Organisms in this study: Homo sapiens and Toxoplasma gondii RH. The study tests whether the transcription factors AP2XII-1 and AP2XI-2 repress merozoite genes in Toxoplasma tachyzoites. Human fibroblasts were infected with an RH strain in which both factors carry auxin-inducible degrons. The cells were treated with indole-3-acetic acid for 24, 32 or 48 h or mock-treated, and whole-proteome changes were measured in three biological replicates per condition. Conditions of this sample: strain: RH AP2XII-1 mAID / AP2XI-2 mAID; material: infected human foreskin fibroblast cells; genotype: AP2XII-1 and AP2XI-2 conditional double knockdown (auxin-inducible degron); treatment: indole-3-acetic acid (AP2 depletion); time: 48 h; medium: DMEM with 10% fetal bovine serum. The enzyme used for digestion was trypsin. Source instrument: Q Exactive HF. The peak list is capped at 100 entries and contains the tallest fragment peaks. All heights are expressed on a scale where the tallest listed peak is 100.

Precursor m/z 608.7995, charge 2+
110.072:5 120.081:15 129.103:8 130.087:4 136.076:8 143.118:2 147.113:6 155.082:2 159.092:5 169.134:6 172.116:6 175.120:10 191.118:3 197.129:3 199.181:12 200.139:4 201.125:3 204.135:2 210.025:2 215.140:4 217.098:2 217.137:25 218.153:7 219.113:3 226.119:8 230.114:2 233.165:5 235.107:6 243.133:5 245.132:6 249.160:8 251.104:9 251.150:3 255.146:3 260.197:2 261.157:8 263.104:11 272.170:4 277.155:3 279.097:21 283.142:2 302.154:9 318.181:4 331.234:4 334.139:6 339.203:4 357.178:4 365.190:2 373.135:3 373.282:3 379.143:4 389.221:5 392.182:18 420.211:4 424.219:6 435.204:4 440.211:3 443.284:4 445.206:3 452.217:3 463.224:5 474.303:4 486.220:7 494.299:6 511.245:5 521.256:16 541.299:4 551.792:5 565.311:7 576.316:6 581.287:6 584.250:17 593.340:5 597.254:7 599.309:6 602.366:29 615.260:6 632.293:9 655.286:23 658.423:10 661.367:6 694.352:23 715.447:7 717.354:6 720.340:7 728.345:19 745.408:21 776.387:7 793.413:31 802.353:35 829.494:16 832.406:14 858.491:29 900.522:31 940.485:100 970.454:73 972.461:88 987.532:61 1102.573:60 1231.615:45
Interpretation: MLGLFAC(+57.02)YNK
Confidence: 0.99
Elemental formula: C55H85N13O14S2 | Monoisotopic mass: 1215.5780 Da | Backbone bonds with an ion: 8 of 9 | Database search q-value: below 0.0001 | Protein: Uncharacterized protein (BN1205_066610, B9Q7U0) | Position in protein: 323-332 | Organism: Toxoplasma gondii | Order not shown by the fragments: M1-L2
Fragment annotation: {"120.081": "immonium F", "129.103": "y1-H2O", "130.087": "y1-NH3", "136.076": "immonium Y", "147.113": "y1", "217.137": "a2", "245.132": "b2", "261.157": "y2", "302.154": "b3", "318.181": "GLF internal", "379.143": "FAC(+57.02) internal", "389.221": "GLFA internal", "424.219": "y3", "584.250": "y4", "655.286": "y5", "802.353": "y6", "972.461": "y8"}
Apparently also in the isolation window: FDAFLESDANLGELKR (3+), giving y1 175.120, b2 263.104, b3 334.139, y5 602.366, y6 715.447, y7 829.494, y8 900.522